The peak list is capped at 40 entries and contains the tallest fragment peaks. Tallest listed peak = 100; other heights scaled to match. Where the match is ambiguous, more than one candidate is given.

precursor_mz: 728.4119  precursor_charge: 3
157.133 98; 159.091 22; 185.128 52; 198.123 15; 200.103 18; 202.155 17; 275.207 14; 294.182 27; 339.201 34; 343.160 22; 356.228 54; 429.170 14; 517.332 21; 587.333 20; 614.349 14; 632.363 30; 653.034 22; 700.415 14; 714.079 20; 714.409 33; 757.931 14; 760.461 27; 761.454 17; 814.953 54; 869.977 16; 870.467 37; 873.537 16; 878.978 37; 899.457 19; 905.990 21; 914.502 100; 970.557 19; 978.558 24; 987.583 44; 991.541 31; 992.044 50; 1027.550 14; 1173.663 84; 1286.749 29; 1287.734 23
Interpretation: [Carbamyl]-ALKAQNDLIWNIKDELKK
Certainty: highly likely
Other contenders: none
Calculated mass: 2182.2110 Da
Mass error: +1.3 ppm
Explained intensity: 65%
Observed mass: 2182.214 Da
Order not fixed by the main ion series: A1-L2, E15-L16
Ions assigned: 159.091 = imm(W) | 200.103 = int AQ | 275.207 = y2 | 339.201 = b3-NH3 | 343.160 = int NDL | 356.228 = b3 | 429.170 = int AQND | 517.332 = y4 | 587.333 = y9 2+ | 614.349 = y5-H2O | 632.363 = y5 | 700.415 = y11 2+ | 757.931 = y12 2+ | 760.461 = y6 | 814.953 = y13 2+ | 869.977 = y14-H2O 2+ | 870.467 = y14-NH3 2+ | 873.537 = y7 | 878.978 = y14 2+ | 905.990 = y15-NH3 2+ | 914.502 = y15 2+ | 970.557 = y8-NH3 | 978.558 = y16 2+ | 987.583 = y8 | 1173.663 = y9 | 1286.749 = y10

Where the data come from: The sample was taken from Homo sapiens. Experimental condition: strain: LoVo. Cleavage enzyme: trypsin. The data were collected using HCD fragmentation.